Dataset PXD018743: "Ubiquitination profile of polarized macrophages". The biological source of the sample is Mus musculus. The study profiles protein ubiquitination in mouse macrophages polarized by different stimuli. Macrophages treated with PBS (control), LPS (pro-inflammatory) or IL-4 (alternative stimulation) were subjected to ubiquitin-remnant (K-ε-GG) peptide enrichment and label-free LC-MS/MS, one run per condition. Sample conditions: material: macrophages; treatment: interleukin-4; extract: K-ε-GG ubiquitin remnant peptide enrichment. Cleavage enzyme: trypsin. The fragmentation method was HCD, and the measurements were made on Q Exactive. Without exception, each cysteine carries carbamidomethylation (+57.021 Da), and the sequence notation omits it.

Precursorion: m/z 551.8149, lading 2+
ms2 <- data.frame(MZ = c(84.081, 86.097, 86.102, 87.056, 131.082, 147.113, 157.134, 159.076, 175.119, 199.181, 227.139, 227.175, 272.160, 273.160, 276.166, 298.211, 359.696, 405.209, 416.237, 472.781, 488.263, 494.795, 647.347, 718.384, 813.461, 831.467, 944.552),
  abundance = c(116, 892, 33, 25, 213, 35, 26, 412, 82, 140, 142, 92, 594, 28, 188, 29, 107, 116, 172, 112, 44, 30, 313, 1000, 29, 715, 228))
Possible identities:
#1 SALLAK(gg)ETR (high)
Modifications: a diglycine remnant of ubiquitin on K6
Monoisotopic mass: 1101.6142 Da
Mass error: +0.9 ppm
Intensity explained: 92%
Cleavages seen: 7 of 8
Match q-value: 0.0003
Protein: Regulator of G-protein signaling 18 (Rgs18, Q99PG4)
Position in protein: 66-74
Observed mass: 1101.615 Da
Peak annotations: y5 (718.384), immonium L/I (86.097), y6 (831.467), b3 (272.160), b2 (159.076), y4 (647.347), y7 (944.552), a2 (131.082), y2 (276.166), y6++ (416.237), LL-CO internal (199.181), y3 (405.209), y7++ (472.781), y5++ (359.696), LL internal (227.175), y1 (175.119), y6-H2O (813.461), ALL internal (298.211)